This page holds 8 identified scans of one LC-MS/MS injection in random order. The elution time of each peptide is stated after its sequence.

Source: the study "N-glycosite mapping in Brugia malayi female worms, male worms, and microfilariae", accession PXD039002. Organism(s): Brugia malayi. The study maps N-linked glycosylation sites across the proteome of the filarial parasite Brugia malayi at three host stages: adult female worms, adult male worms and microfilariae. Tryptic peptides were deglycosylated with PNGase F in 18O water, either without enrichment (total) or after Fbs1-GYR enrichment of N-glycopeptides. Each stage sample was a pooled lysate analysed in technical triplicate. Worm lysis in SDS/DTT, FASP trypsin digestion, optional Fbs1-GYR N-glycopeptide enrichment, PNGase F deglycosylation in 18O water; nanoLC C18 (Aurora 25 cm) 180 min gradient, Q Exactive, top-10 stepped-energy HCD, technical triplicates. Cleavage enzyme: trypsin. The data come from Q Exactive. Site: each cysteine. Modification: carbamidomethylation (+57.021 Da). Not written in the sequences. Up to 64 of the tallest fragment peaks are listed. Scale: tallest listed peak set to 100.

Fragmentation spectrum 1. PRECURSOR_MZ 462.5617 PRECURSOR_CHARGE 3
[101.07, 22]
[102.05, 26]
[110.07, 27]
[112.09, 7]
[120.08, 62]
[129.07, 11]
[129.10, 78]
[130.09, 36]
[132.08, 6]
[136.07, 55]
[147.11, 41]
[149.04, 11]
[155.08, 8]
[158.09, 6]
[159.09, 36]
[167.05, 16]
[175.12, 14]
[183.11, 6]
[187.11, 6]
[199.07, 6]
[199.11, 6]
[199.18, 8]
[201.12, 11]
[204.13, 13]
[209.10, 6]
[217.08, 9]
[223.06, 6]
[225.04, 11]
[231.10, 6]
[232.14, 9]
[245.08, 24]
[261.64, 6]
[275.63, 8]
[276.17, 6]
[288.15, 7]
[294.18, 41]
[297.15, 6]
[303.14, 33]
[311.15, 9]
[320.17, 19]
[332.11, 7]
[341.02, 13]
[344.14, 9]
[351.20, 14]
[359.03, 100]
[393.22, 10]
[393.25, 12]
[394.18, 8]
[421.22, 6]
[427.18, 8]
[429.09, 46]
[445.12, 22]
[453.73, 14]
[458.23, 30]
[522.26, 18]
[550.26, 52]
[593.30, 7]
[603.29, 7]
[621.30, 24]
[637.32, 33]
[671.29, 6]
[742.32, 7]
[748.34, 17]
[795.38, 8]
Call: YRTEAQDEVFK, probability 99%
Matched peaks:
[101.07, 22] <imm(Q)>
[102.05, 26] <imm(E)>
[110.07, 27] <n/a>
[112.09, 7] <imm(R-NH3)>
[120.08, 62] <imm(F)>
[129.07, 11] <n/a>
[129.10, 78] <y1-H2O>
[130.09, 36] <y1-NH3>
[132.08, 6] <n/a>
[136.07, 55] <imm(Y)>
[147.11, 41] <y1>
[149.04, 11] <n/a>
[155.08, 8] <n/a>
[158.09, 6] <n/a>
[159.09, 36] <n/a>
[167.05, 16] <n/a>
[175.12, 14] <n/a>
[183.11, 6] <n/a>
[187.11, 6] <n/a>
[199.07, 6] <n/a>
[199.11, 6] <n/a>
[199.18, 8] <n/a>
[201.12, 11] <n/a>
[204.13, 13] <n/a>
[209.10, 6] <n/a>
[217.08, 9] <n/a>
[223.06, 6] <n/a>
[225.04, 11] <n/a>
[231.10, 6] <n/a>
[232.14, 9] <n/a>
[245.08, 24] <n/a>
[261.64, 6] <n/a>
[275.63, 8] <b4 2+>
[276.17, 6] <y2-H2O>
[288.15, 7] <n/a>
[294.18, 41] <y2>
[297.15, 6] <n/a>
[303.14, 33] <b2-NH3>
[311.15, 9] <b5 2+>
[320.17, 19] <b2>
[332.11, 7] <n/a>
[341.02, 13] <n/a>
[344.14, 9] <DEV internal>
[351.20, 14] <n/a>
[359.03, 100] <n/a>
[393.22, 10] <a3>
[393.25, 12] <y3>
[394.18, 8] <n/a>
[421.22, 6] <b3>
[427.18, 8] <n/a>
[429.09, 46] <n/a>
[445.12, 22] <n/a>
[453.73, 14] <n/a>
[458.23, 30] <RTEA internal>
[522.26, 18] <a4>
[550.26, 52] <b4>
[593.30, 7] <a5>
[603.29, 7] <b5-H2O>
[621.30, 24] <b5>
[637.32, 33] <y5>
[671.29, 6] <n/a>
[742.32, 7] <n/a>
[748.34, 17] <y6-NH3>
[795.38, 8] <n/a>
Recorded at 135.1 min

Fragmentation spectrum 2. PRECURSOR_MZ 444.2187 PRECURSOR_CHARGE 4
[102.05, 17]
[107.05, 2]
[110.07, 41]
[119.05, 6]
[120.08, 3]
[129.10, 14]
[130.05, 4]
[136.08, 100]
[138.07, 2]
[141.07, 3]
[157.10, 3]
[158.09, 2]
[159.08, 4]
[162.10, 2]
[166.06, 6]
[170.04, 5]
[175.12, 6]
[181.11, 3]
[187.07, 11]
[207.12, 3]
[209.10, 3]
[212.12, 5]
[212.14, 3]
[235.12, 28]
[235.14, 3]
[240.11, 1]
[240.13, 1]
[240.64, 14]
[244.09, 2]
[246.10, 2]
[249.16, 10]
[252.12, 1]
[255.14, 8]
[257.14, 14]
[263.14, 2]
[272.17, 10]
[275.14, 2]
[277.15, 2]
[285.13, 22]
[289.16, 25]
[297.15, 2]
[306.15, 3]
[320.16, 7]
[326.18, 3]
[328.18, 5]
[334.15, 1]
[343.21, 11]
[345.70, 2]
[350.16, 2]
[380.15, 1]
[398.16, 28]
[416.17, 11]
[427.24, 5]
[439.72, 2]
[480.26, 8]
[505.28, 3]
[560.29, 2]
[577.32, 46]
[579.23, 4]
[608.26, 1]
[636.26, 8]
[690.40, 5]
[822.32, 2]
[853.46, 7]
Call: HFMYGEGVYIPHAPR, probability 99%
Matched peaks:
[102.05, 17] <imm(E)>
[107.05, 2] <n/a>
[110.07, 41] <imm(H)>
[119.05, 6] <n/a>
[120.08, 3] <imm(F)>
[129.10, 14] <GV-CO internal>
[130.05, 4] <n/a>
[136.08, 100] <imm(Y)>
[138.07, 2] <n/a>
[141.07, 3] <n/a>
[157.10, 3] <GV internal>
[158.09, 2] <y1-NH3>
[159.08, 4] <GE-CO internal>
[162.10, 2] <n/a>
[166.06, 6] <n/a>
[170.04, 5] <n/a>
[175.12, 6] <y1>
[181.11, 3] <HA-CO internal>
[187.07, 11] <GE internal>
[207.12, 3] <PH-CO internal>
[209.10, 3] <HA internal>
[212.12, 5] <n/a>
[212.14, 3] <n/a>
[235.12, 28] <PH internal>
[235.14, 3] <VY-CO internal>
[240.11, 1] <n/a>
[240.13, 1] <n/a>
[240.64, 14] <y4 2+>
[244.09, 2] <GEG internal>
[246.10, 2] <n/a>
[249.16, 10] <YI-CO internal>
[252.12, 1] <n/a>
[255.14, 8] <y2-NH3>
[257.14, 14] <a2>
[263.14, 2] <VY internal>
[272.17, 10] <y2>
[275.14, 2] <n/a>
[277.15, 2] <YI internal>
[285.13, 22] <b2>
[289.16, 25] <y5 2+>
[297.15, 2] <n/a>
[306.15, 3] <PHA internal>
[320.16, 7] <GVY internal>
[326.18, 3] <y3-NH3>
[328.18, 5] <n/a>
[334.15, 1] <n/a>
[343.21, 11] <y3>
[345.70, 2] <y6 2+>
[350.16, 2] <n/a>
[380.15, 1] <n/a>
[398.16, 28] <b3-H2O>
[416.17, 11] <b3>
[427.24, 5] <y7 2+>
[439.72, 2] <precursor-H2O 4+>
[480.26, 8] <y4>
[505.28, 3] <y9 2+>
[560.29, 2] <y5-NH3>
[577.32, 46] <y5>
[579.23, 4] <b4>
[608.26, 1] <a5>
[636.26, 8] <b5>
[690.40, 5] <y6>
[822.32, 2] <b7>
[853.46, 7] <y7>
Recorded at 161.0 min

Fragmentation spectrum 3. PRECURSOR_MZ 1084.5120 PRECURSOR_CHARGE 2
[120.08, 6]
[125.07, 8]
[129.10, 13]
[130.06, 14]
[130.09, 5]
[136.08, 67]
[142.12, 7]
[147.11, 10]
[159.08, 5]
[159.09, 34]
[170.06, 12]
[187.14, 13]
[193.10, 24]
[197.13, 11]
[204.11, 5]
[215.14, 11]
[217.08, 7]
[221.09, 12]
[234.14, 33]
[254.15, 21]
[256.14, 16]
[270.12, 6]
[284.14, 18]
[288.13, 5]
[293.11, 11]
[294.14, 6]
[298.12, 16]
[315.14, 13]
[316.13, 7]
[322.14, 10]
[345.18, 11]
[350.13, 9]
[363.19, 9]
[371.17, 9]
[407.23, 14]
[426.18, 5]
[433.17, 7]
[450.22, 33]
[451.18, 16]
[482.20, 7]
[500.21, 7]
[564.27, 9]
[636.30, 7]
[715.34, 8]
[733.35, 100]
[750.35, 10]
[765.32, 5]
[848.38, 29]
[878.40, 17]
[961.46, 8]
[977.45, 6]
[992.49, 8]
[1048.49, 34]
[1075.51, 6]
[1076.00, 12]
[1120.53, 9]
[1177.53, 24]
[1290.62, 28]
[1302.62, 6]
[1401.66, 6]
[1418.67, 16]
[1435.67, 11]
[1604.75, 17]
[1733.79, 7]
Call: ITGYEWQLESLDPWSESK, probability 99%
Matched peaks:
[120.08, 6] <n/a>
[125.07, 8] <n/a>
[129.10, 13] <y1-H2O>
[130.06, 14] <n/a>
[130.09, 5] <y1-NH3>
[136.08, 67] <imm(Y)>
[142.12, 7] <n/a>
[147.11, 10] <y1>
[159.08, 5] <TG internal>
[159.09, 34] <imm(W)>
[170.06, 12] <n/a>
[187.14, 13] <a2>
[193.10, 24] <GY-CO internal>
[197.13, 11] <b2-H2O>
[204.11, 5] <n/a>
[215.14, 11] <b2>
[217.08, 7] <ES internal>
[221.09, 12] <GY internal>
[234.14, 33] <y2>
[254.15, 21] <b3-H2O>
[256.14, 16] <PW-CO internal>
[270.12, 6] <n/a>
[284.14, 18] <PW internal>
[288.13, 5] <EW-CO internal>
[293.11, 11] <YE internal>
[294.14, 6] <n/a>
[298.12, 16] <EW-H2O internal>
[315.14, 13] <WQ internal>
[316.13, 7] <EW internal>
[322.14, 10] <TGY internal>
[345.18, 11] <y3-H2O>
[350.13, 9] <GYE internal>
[363.19, 9] <y3>
[371.17, 9] <PWS internal>
[407.23, 14] <n/a>
[426.18, 5] <n/a>
[433.17, 7] <n/a>
[450.22, 33] <y4>
[451.18, 16] <TGYE internal>
[482.20, 7] <n/a>
[500.21, 7] <PWSE internal>
[564.27, 9] <b5>
[636.30, 7] <y5>
[715.34, 8] <y6-H2O>
[733.35, 100] <y6>
[750.35, 10] <b6>
[765.32, 5] <n/a>
[848.38, 29] <y7>
[878.40, 17] <b7>
[961.46, 8] <y8>
[977.45, 6] <y16 2+>
[992.49, 8] <n/a>
[1048.49, 34] <y9>
[1075.51, 6] <precursor-H2O 2+>
[1076.00, 12] <precursor-NH3 2+>
[1120.53, 9] <b9>
[1177.53, 24] <y10>
[1290.62, 28] <y11>
[1302.62, 6] <b11-H2O>
[1401.66, 6] <y12-NH3>
[1418.67, 16] <y12>
[1435.67, 11] <b12>
[1604.75, 17] <y13>
[1733.79, 7] <y14>
Recorded at 155.0 min

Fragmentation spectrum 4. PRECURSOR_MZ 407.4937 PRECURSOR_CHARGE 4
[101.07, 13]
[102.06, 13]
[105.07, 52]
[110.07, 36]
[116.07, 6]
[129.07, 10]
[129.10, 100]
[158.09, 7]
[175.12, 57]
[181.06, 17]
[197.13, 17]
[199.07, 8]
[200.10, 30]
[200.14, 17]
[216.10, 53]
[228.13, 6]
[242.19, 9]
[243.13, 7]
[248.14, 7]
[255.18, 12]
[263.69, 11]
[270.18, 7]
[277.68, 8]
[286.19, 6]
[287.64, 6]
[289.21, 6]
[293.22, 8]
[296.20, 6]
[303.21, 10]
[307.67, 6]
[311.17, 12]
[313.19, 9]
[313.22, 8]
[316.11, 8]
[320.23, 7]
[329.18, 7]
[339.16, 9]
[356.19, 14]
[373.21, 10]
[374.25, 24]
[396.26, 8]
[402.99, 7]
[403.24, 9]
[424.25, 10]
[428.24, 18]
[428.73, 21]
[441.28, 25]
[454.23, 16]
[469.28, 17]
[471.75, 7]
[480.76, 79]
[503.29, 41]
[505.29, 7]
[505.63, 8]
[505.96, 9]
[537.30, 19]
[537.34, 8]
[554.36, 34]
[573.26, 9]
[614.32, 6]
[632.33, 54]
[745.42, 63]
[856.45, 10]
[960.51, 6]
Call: LKAQLLSQLEEAKR, probability 99%
Matched peaks:
[101.07, 13] <imm(Q)>
[102.06, 13] <imm(E)>
[105.07, 52] <n/a>
[110.07, 36] <n/a>
[116.07, 6] <n/a>
[129.07, 10] <n/a>
[129.10, 100] <n/a>
[158.09, 7] <y1-NH3>
[175.12, 57] <y1>
[181.06, 17] <n/a>
[197.13, 17] <n/a>
[199.07, 8] <n/a>
[200.10, 30] <AQ internal>
[200.14, 17] <KA internal>
[216.10, 53] <SQ internal>
[228.13, 6] <n/a>
[242.19, 9] <b2>
[243.13, 7] <LE internal>
[248.14, 7] <n/a>
[255.18, 12] <n/a>
[263.69, 11] <n/a>
[270.18, 7] <n/a>
[277.68, 8] <b5 2+>
[286.19, 6] <y2-NH3>
[287.64, 6] <n/a>
[289.21, 6] <n/a>
[293.22, 8] <n/a>
[296.20, 6] <b3-NH3>
[303.21, 10] <y2>
[307.67, 6] <y5-H2O 2+>
[311.17, 12] <LSQ-H2O internal>
[313.19, 9] <AQL internal>
[313.22, 8] <b3>
[316.11, 8] <n/a>
[320.23, 7] <n/a>
[329.18, 7] <LSQ internal>
[339.16, 9] <n/a>
[356.19, 14] <n/a>
[373.21, 10] <y6 2+>
[374.25, 24] <y3>
[396.26, 8] <n/a>
[402.99, 7] <precursor-H2O 4+>
[403.24, 9] <precursor-NH3 4+>
[424.25, 10] <b4-NH3>
[428.24, 18] <y7-H2O 2+>
[428.73, 21] <y7-NH3 2+>
[441.28, 25] <b4>
[454.23, 16] <n/a>
[469.28, 17] <n/a>
[471.75, 7] <y8-H2O 2+>
[480.76, 79] <y8 2+>
[503.29, 41] <y4>
[505.29, 7] <y13 3+>
[505.63, 8] <y13 3+ iso1>
[505.96, 9] <y13 3+ iso2>
[537.30, 19] <y9 2+>
[537.34, 8] <b5-NH3>
[554.36, 34] <b5>
[573.26, 9] <n/a>
[614.32, 6] <y5-H2O>
[632.33, 54] <y5>
[745.42, 63] <y6>
[856.45, 10] <y7-NH3>
[960.51, 6] <y8>
Recorded at 159.9 min

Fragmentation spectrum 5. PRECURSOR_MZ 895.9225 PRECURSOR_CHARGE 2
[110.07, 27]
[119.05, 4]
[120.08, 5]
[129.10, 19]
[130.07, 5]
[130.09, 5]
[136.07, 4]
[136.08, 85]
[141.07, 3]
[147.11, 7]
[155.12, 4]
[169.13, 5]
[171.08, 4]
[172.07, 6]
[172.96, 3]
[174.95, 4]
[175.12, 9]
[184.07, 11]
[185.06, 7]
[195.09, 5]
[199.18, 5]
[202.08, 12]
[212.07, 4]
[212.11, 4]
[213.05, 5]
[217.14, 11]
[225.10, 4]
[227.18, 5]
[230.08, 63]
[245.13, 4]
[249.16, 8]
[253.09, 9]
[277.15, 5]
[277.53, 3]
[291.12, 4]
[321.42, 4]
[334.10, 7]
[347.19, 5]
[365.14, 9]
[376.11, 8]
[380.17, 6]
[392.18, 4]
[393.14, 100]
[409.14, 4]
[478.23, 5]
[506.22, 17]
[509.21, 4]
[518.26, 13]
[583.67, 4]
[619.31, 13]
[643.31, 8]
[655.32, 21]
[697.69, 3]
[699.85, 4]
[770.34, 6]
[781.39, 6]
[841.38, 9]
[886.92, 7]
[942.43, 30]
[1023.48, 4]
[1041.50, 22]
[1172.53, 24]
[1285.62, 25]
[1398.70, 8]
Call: NDYILMVTADHGNAEK, probability 99%
Matched peaks:
[110.07, 27] <imm(H)>
[119.05, 4] <n/a>
[120.08, 5] <n/a>
[129.10, 19] <y1-H2O>
[130.07, 5] <n/a>
[130.09, 5] <y1-NH3>
[136.07, 4] <n/a>
[136.08, 85] <imm(Y)>
[141.07, 3] <n/a>
[147.11, 7] <y1>
[155.12, 4] <n/a>
[169.13, 5] <n/a>
[171.08, 4] <n/a>
[172.07, 6] <GN internal>
[172.96, 3] <n/a>
[174.95, 4] <n/a>
[175.12, 9] <n/a>
[184.07, 11] <n/a>
[185.06, 7] <n/a>
[195.09, 5] <HG internal>
[199.18, 5] <IL-CO internal>
[202.08, 12] <a2>
[212.07, 4] <b2-H2O>
[212.11, 4] <n/a>
[213.05, 5] <b2-NH3>
[217.14, 11] <LM-CO internal>
[225.10, 4] <DH-CO internal>
[227.18, 5] <IL internal>
[230.08, 63] <b2>
[245.13, 4] <LM internal>
[249.16, 8] <YI-CO internal>
[253.09, 9] <DH internal>
[277.15, 5] <YI internal>
[277.53, 3] <n/a>
[291.12, 4] <n/a>
[321.42, 4] <n/a>
[334.10, 7] <n/a>
[347.19, 5] <y3>
[365.14, 9] <a3>
[376.11, 8] <b3-NH3>
[380.17, 6] <HGNA internal>
[392.18, 4] <DYI internal>
[393.14, 100] <b3>
[409.14, 4] <n/a>
[478.23, 5] <a4>
[506.22, 17] <b4>
[509.21, 4] <n/a>
[518.26, 13] <y5>
[583.67, 4] <n/a>
[619.31, 13] <b5>
[643.31, 8] <y12 2+>
[655.32, 21] <y6>
[697.69, 3] <n/a>
[699.85, 4] <y13 2+>
[770.34, 6] <y7>
[781.39, 6] <y14 2+>
[841.38, 9] <y8>
[886.92, 7] <precursor-H2O 2+>
[942.43, 30] <y9>
[1023.48, 4] <y10-H2O>
[1041.50, 22] <y10>
[1172.53, 24] <y11>
[1285.62, 25] <y12>
[1398.70, 8] <y13>
Recorded at 145.0 min

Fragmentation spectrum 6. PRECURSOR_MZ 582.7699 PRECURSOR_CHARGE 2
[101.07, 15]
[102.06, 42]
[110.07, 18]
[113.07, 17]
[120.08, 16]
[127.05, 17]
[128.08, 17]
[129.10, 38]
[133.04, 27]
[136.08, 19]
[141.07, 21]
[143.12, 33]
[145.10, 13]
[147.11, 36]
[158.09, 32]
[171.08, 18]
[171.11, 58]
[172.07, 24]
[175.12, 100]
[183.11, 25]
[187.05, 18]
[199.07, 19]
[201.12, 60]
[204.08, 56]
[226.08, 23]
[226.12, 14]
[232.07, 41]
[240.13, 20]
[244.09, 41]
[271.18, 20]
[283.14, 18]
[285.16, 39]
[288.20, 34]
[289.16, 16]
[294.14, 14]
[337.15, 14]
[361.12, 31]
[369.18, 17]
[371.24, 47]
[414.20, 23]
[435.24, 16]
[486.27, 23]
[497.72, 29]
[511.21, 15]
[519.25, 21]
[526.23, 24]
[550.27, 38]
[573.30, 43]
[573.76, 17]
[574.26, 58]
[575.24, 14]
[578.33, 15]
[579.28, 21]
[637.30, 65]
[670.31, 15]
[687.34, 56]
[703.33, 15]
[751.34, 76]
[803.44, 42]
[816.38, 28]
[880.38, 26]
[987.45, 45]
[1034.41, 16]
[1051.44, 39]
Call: LGNENSDM(+15.99)IR, probability 99%
Matched peaks:
[101.07, 15] <n/a>
[102.06, 42] <imm(E)>
[110.07, 18] <n/a>
[113.07, 17] <n/a>
[120.08, 16] <n/a>
[127.05, 17] <n/a>
[128.08, 17] <n/a>
[129.10, 38] <n/a>
[133.04, 27] <n/a>
[136.08, 19] <n/a>
[141.07, 21] <n/a>
[143.12, 33] <a2>
[145.10, 13] <n/a>
[147.11, 36] <n/a>
[158.09, 32] <y1-NH3>
[171.08, 18] <n/a>
[171.11, 58] <b2>
[172.07, 24] <n/a>
[175.12, 100] <y1>
[183.11, 25] <n/a>
[187.05, 18] <n/a>
[199.07, 19] <n/a>
[201.12, 60] <n/a>
[204.08, 56] <n/a>
[226.08, 23] <n/a>
[226.12, 14] <n/a>
[232.07, 41] <n/a>
[240.13, 20] <n/a>
[244.09, 41] <n/a>
[271.18, 20] <y2-NH3>
[283.14, 18] <n/a>
[285.16, 39] <b3>
[288.20, 34] <y2>
[289.16, 16] <n/a>
[294.14, 14] <n/a>
[337.15, 14] <n/a>
[361.12, 31] <n/a>
[369.18, 17] <n/a>
[371.24, 47] <y3-CH4SO>
[414.20, 23] <b4>
[435.24, 16] <y3>
[486.27, 23] <y4-CH4SO>
[497.72, 29] <y8 2+>
[511.21, 15] <b5-NH3>
[519.25, 21] <n/a>
[526.23, 24] <y9 2+>
[550.27, 38] <y4>
[573.30, 43] <y5-CH4SO>
[573.76, 17] <precursor-H2O 2+>
[574.26, 58] <precursor-NH3 2+>
[575.24, 14] <n/a>
[578.33, 15] <n/a>
[579.28, 21] <n/a>
[637.30, 65] <y5>
[670.31, 15] <n/a>
[687.34, 56] <y6-CH4SO>
[703.33, 15] <n/a>
[751.34, 76] <y6>
[803.44, 42] <n/a>
[816.38, 28] <y7-CH4SO>
[880.38, 26] <y7>
[987.45, 45] <y9-CH4SO>
[1034.41, 16] <y9-NH3>
[1051.44, 39] <y9>
Recorded at 110.3 min

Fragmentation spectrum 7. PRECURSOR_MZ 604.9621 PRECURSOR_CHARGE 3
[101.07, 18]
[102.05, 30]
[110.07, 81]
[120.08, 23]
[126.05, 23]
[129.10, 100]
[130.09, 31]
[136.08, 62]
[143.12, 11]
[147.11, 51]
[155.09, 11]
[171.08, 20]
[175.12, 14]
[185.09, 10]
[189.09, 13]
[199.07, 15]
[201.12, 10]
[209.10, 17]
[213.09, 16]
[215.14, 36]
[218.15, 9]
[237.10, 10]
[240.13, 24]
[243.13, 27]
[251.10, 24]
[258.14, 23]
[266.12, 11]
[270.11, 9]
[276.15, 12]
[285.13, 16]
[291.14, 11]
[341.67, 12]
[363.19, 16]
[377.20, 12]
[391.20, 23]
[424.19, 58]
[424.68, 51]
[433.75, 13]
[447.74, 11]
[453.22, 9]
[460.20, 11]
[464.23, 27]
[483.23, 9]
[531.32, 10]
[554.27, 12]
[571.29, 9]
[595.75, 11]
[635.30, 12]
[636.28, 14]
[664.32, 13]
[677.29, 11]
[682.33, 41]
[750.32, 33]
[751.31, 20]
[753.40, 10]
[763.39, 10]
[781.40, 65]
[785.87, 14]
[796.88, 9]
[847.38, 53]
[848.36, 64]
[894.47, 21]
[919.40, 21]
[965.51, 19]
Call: TPFHAQVIAPDGDTSEK, probability 99%
Matched peaks:
[101.07, 18] <imm(Q)>
[102.05, 30] <imm(E)>
[110.07, 81] <imm(H)>
[120.08, 23] <imm(F)>
[126.05, 23] <n/a>
[129.10, 100] <y1-H2O>
[130.09, 31] <y1-NH3>
[136.08, 62] <n/a>
[143.12, 11] <n/a>
[147.11, 51] <y1>
[155.09, 11] <n/a>
[171.08, 20] <TS-H2O internal>
[175.12, 14] <n/a>
[185.09, 10] <PD-CO internal>
[189.09, 13] <TS internal>
[199.07, 15] <n/a>
[201.12, 10] <n/a>
[209.10, 17] <HA internal>
[213.09, 16] <PD internal>
[215.14, 36] <n/a>
[218.15, 9] <n/a>
[237.10, 10] <n/a>
[240.13, 24] <n/a>
[243.13, 27] <n/a>
[251.10, 24] <n/a>
[258.14, 23] <y2-H2O>
[266.12, 11] <n/a>
[270.11, 9] <PDG internal>
[276.15, 12] <y2>
[285.13, 16] <FH internal>
[291.14, 11] <n/a>
[341.67, 12] <b6 2+>
[363.19, 16] <y3>
[377.20, 12] <n/a>
[391.20, 23] <b7 2+>
[424.19, 58] <n/a>
[424.68, 51] <y8 2+>
[433.75, 13] <n/a>
[447.74, 11] <b8 2+>
[453.22, 9] <PFHA internal>
[460.20, 11] <y9 2+>
[464.23, 27] <y4>
[483.23, 9] <b4>
[531.32, 10] <n/a>
[554.27, 12] <b5>
[571.29, 9] <n/a>
[595.75, 11] <n/a>
[635.30, 12] <n/a>
[636.28, 14] <y6>
[664.32, 13] <b6-H2O>
[677.29, 11] <n/a>
[682.33, 41] <b6>
[750.32, 33] <n/a>
[751.31, 20] <y7>
[753.40, 10] <a7>
[763.39, 10] <b7-H2O>
[781.40, 65] <b7>
[785.87, 14] <n/a>
[796.88, 9] <n/a>
[847.38, 53] <n/a>
[848.36, 64] <y8>
[894.47, 21] <b8>
[919.40, 21] <y9>
[965.51, 19] <b9>
Recorded at 134.5 min

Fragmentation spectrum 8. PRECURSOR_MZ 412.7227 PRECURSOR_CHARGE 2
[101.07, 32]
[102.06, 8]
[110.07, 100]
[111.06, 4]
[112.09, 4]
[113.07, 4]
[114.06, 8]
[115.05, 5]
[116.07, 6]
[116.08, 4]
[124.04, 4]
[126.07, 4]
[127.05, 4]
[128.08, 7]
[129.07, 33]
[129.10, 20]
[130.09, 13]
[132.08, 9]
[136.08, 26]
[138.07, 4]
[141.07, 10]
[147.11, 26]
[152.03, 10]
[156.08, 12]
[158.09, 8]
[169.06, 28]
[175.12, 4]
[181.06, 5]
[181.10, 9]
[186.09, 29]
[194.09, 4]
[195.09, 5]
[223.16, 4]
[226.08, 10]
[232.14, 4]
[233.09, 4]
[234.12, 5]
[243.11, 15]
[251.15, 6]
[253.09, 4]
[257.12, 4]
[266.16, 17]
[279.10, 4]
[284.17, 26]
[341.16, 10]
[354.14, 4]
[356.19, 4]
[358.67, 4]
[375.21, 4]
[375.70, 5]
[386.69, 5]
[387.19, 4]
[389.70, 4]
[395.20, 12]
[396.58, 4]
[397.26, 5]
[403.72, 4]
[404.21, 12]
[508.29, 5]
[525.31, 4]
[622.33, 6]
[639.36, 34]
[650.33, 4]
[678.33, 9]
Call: GQNQIHK, probability 98%
Matched peaks:
[101.07, 32] <imm(Q)>
[102.06, 8] <n/a>
[110.07, 100] <imm(H)>
[111.06, 4] <n/a>
[112.09, 4] <n/a>
[113.07, 4] <n/a>
[114.06, 8] <n/a>
[115.05, 5] <n/a>
[116.07, 6] <n/a>
[116.08, 4] <n/a>
[124.04, 4] <n/a>
[126.07, 4] <n/a>
[127.05, 4] <n/a>
[128.08, 7] <n/a>
[129.07, 33] <n/a>
[129.10, 20] <y1-H2O>
[130.09, 13] <y1-NH3>
[132.08, 9] <n/a>
[136.08, 26] <n/a>
[138.07, 4] <n/a>
[141.07, 10] <n/a>
[147.11, 26] <y1>
[152.03, 10] <n/a>
[156.08, 12] <n/a>
[158.09, 8] <a2>
[169.06, 28] <b2-NH3>
[175.12, 4] <n/a>
[181.06, 5] <n/a>
[181.10, 9] <n/a>
[186.09, 29] <b2>
[194.09, 4] <n/a>
[195.09, 5] <n/a>
[223.16, 4] <IH-CO internal>
[226.08, 10] <n/a>
[232.14, 4] <n/a>
[233.09, 4] <n/a>
[234.12, 5] <n/a>
[243.11, 15] <QN internal>
[251.15, 6] <IH internal>
[253.09, 4] <n/a>
[257.12, 4] <n/a>
[266.16, 17] <y2-H2O>
[279.10, 4] <n/a>
[284.17, 26] <y2>
[341.16, 10] <n/a>
[354.14, 4] <n/a>
[356.19, 4] <NQI internal>
[358.67, 4] <n/a>
[375.21, 4] <n/a>
[375.70, 5] <y6-NH3 2+>
[386.69, 5] <n/a>
[387.19, 4] <n/a>
[389.70, 4] <n/a>
[395.20, 12] <n/a>
[396.58, 4] <n/a>
[397.26, 5] <y3>
[403.72, 4] <precursor-H2O 2+>
[404.21, 12] <precursor-NH3 2+>
[508.29, 5] <y4-NH3>
[525.31, 4] <y4>
[622.33, 6] <y5-NH3>
[639.36, 34] <y5>
[650.33, 4] <a6>
[678.33, 9] <b6>
Recorded at 7.4 min